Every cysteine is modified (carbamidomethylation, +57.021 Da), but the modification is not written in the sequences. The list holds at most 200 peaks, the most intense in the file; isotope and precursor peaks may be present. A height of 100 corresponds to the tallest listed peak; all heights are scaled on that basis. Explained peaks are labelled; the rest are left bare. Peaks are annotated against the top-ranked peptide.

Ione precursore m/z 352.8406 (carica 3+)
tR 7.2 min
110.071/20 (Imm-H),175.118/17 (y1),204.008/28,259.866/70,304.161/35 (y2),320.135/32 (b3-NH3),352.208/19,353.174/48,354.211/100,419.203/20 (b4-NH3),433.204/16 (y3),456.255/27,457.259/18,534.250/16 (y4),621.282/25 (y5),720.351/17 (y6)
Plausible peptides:
1. QAHVSTEER - 99%
Mods: none
Chemical formula: C42H69N15O17
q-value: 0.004
Measured neutral mass: 1055.500 Da
Order not fixed by the main ion series: Q1-H3

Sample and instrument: Experimental condition: material: biological traces on historical clothing; extract: SDS-PAGE single band, trypsin digest. The proteins underwent trypsin digestion. The mass spectrometer used for acquisition was Orbitrap Astral.